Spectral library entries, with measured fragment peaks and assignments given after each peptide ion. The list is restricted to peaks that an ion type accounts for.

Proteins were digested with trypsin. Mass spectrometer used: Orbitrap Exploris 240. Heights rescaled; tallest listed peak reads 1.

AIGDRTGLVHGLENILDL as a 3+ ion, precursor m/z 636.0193
> [157.1333, 0.048] (a2)
> [229.1184, 0.147] (y2-H2O)
> [247.1287, 0.273] (y2)
> [510.7827, 0.138] (b10++)
> [539.2938, 0.241] (b11++)
> [595.8344, 0.119] (b12++)
> [646.8584, 0.056] (y12++)
> [660.3565, 0.397] (b13++)
> [708.8649, 0.070] (b14-NH3++)
> [717.3783, 1.000] (b14++)
> [773.9192, 0.326] (b15++)
> [883.5048, 0.182] (b9)
> [887.9728, 0.089] (b17++)
> [1020.5638, 0.112] (b10)
Estimated probability: 99%

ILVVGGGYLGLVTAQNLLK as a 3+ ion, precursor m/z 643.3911
> [171.1128, 0.061] (internal LG)
> [171.1494, 0.090] (internal VV-CO)
> [173.1286, 0.139] (internal VT-CO)
> [199.1440, 0.059] (internal VV)
> [199.1805, 0.424] (a2)
> [201.1232, 0.133] (internal VT)
> [227.1753, 0.606] (b2)
> [260.1969, 0.085] (y2)
> [326.2437, 0.172] (b3)
> [335.1348, 0.064] (internal GGGY)
> [415.1932, 0.059] (internal TAQN)
> [487.3244, 0.128] (y4)
> [596.3763, 0.088] (b7)
> [598.3588, 0.078] (y5-NH3)
> [615.3852, 0.159] (y5)
> [686.4191, 0.358] (y6)
> [759.4398, 0.169] (b8)
> [787.4668, 1.000] (y7)
> [886.5349, 0.446] (y8)
> [929.5465, 0.216] (b10)
> [1056.6421, 0.339] (y10)
> [1169.7198, 0.104] (y11)
Estimated probability: 99%